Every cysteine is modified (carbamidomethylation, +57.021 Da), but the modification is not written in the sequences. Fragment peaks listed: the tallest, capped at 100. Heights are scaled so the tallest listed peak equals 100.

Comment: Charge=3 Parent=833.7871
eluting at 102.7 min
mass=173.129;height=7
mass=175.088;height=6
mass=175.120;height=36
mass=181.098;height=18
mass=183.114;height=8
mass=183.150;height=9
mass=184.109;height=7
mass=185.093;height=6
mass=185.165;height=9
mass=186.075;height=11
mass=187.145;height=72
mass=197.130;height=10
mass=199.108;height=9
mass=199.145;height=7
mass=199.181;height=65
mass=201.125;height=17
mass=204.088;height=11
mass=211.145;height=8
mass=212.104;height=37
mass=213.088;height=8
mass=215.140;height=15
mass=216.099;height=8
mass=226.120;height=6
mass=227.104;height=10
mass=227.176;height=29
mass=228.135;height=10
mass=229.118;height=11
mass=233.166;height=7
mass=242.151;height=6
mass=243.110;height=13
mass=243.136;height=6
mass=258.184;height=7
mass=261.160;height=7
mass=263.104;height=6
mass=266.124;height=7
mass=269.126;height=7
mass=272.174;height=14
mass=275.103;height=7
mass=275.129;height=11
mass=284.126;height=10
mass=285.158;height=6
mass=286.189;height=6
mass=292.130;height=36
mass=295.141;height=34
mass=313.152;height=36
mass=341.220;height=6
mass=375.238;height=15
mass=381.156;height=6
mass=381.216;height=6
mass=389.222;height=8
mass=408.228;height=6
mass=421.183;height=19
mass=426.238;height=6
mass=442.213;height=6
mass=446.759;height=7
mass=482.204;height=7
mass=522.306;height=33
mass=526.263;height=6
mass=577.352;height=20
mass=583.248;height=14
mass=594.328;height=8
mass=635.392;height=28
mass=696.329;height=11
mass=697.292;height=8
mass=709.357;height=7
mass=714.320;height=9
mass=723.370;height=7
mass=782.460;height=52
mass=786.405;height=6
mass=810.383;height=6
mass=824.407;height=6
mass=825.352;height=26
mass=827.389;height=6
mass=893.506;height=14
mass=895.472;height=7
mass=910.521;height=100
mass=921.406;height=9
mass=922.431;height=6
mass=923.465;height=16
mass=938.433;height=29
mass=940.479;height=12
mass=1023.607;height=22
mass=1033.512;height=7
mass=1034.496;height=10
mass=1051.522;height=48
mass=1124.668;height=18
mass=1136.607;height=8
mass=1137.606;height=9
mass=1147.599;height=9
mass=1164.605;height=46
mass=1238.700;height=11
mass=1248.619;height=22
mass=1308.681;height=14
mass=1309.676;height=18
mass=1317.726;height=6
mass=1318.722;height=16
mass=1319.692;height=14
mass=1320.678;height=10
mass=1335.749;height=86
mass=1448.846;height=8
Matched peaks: 173.129 internal SL-28; 175.120 y1; 183.114 internal SL-18; 183.150 internal IP-28; 184.109 internal PN-28; 187.145 internal TI-28; 197.130 internal TI-18; 199.181 a2; 201.125 internal SL; 211.145 internal IP; 212.104 internal PN; 215.140 internal TI; 216.099 internal NT; 227.176 b2; 228.135 internal LN; 233.166 internal FI-28; 242.151 internal QI; 243.110 internal NQ; 261.160 internal FI; 266.124 internal HQ; 295.141 internal PNT-18; 313.152 internal PNT; 341.220 b3; 375.238 y3; 381.156 internal DHQ; 389.222 internal IQF; 408.228 internal FIF; 426.238 internal IPNT; 446.759 y7-18^2; 482.204 internal TDHQ; 522.306 y4; 526.263 b9^2; 635.392 y5; 782.460 y6; 786.405 b7; 895.472 a8; 910.521 y7; 923.465 b8; 1023.607 y8; 1033.512 b9-18; 1034.496 b9-17; 1051.522 b9; 1136.607 a10; 1137.606 a10+i; 1164.605 b10; 1238.700 y10; 1317.726 y11-18; 1318.722 y11-17; 1335.749 y11; 1448.846 y12
Plausible peptides:
  ILNQTTDHQIPNTIQFIFSLR (0.99)
Modified residues: none
Elemental formula: C113H179N31O33
Theoretical neutral mass: 2498.3282 Da
Matched intensity: 65%
Backbone bonds with an ion: 14 of 20
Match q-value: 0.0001
Observed mass: 2498.339 Da

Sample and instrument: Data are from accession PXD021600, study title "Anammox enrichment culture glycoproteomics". Organisms in this study: Candidatus Kuenenia stuttgartensis and Candidatus Brocadia sapporoensis. Recorded for this sample: material: enrichment culture biomass. Digested with trypsin. Setup: Q Exactive, HCD.